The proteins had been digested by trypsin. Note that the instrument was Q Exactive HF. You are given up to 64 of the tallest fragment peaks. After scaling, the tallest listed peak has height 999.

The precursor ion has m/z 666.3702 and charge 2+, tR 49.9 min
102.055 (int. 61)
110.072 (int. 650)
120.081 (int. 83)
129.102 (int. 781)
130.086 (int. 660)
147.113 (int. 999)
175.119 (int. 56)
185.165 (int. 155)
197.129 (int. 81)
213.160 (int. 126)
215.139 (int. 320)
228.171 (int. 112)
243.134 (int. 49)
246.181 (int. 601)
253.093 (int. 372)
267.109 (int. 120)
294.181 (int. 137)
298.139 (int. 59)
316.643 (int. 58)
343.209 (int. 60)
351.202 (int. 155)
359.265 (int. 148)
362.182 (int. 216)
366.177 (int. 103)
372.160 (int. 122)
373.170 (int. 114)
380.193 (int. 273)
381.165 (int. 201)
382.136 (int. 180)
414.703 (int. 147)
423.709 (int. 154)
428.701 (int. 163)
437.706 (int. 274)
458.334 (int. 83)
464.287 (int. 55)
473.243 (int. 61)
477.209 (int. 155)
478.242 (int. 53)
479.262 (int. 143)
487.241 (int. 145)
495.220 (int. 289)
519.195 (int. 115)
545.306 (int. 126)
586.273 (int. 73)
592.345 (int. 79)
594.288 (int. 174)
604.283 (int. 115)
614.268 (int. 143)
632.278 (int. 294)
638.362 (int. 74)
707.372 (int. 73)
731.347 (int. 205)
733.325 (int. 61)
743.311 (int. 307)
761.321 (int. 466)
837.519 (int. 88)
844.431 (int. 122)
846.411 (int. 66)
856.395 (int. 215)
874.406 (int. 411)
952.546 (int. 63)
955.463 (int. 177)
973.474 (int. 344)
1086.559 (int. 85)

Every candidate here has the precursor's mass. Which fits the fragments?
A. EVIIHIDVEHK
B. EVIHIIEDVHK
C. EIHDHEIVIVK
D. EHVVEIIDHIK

Answer: C
A count of matched b and y ions gives 2 for A, 3 for B, 19 for C and 5 for D.

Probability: 99%
Peak labels:
- 102.055: a_1
- 110.072: immonium H
- 129.102: y_1-18
- 130.086: y_1-17
- 147.113: y_1
- 185.165: int IV-28
- 213.160: int IV
- 215.139: a_2
- 228.171: y_2-18
- 243.134: b_2
- 246.181: y_2
- 253.093: int HD
- 267.109: int HE
- 316.643: b_5^2
- 359.265: y_3
- 362.182: b_3-18
- 366.177: int IHD
- 372.160: b_6-18^2
- 380.193: b_3
- 381.165: b_6^2
- 382.136: int DHE
- 428.701: b_7-18^2
- 437.706: b_7^2
- 458.334: y_4
- 477.209: b_4-18
- 479.262: int HEIV
- 487.241: b_8^2
- 495.220: b_4
- 519.195: int HDHE
- 545.306: y_9^2
- 604.283: a_5
- 614.268: b_5-18
- 632.278: b_5
- 733.325: a_6
- 743.311: b_6-18
- 761.321: b_6
- 837.519: y_7
- 846.411: a_7
- 856.395: b_7-18
- 874.406: b_7
- 952.546: y_8
- 955.463: b_8-18
- 973.474: b_8
- 1086.559: b_9